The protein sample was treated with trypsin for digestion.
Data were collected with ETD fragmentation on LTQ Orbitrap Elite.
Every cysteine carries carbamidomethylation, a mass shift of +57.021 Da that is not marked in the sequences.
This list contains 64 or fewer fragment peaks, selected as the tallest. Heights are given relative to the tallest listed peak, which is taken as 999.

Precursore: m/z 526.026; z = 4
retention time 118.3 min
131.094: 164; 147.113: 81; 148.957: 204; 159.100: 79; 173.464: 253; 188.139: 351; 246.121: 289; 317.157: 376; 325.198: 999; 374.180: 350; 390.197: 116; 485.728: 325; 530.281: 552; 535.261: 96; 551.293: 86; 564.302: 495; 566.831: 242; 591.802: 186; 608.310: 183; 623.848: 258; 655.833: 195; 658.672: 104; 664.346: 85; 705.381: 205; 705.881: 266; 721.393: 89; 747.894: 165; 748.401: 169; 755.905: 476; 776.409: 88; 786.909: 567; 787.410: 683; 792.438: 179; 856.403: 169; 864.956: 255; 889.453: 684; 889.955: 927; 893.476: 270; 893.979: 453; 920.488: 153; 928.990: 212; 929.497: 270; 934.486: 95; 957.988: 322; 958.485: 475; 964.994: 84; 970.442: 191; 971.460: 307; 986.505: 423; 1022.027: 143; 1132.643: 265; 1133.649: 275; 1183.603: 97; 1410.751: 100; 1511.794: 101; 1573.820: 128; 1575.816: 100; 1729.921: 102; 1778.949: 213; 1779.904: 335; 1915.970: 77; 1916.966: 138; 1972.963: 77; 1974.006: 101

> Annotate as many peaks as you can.
131.094 (z1), 147.113 (y1), 188.139 (c2), 246.121 (z2), 317.157 (z3), 325.198 (c3), 374.180 (z4), 390.197 (y4), 485.728 (z8++), 530.281 (z5), 535.261 (z9++), 551.293 (c5), 566.831 (c11++), 591.802 (z10++), 608.310 (c6), 623.848 (c12++), 655.833 (z11++), 705.381 (c13++), 705.881 (c13++ isotope), 721.393 (c7), 747.894 (z13++), 748.401 (z13++ isotope), 776.409 (z14++), 786.909 (c14++), 787.410 (c14++ isotope), 792.438 (c8), 856.403 (z7), 864.956 (c15++), 889.453 (z16++), 889.955 (z16++ isotope), 893.476 (c16++), 893.979 (c16++ isotope), 920.488 (c9), 928.990 (c17++), 929.497 (c17++ isotope), 957.988 (z17++), 958.485 (z17++ isotope), 970.442 (z8), 971.460 (z8+H), 986.505 (c18++), 1132.643 (c11), 1133.649 (c11 isotope), 1183.603 (z10+H), 1915.970 (z17+H), 1916.966 (z17+H isotope)

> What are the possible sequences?
LGHEPGLAQLVNYYRGADK (almost certain)

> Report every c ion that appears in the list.
c2, c3, c5, c6, c7, c8, c9, c11, c12, c13, c14, c15, c16, c17 and c18.

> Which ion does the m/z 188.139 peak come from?
Assignment for m/z 188.139: c2, i.e. the first 2 residues (LG), charge 1+.

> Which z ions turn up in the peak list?
z1, z2, z3, z4, z5, z7, z8, z9, z10, z11, z13, z14, z16 and z17.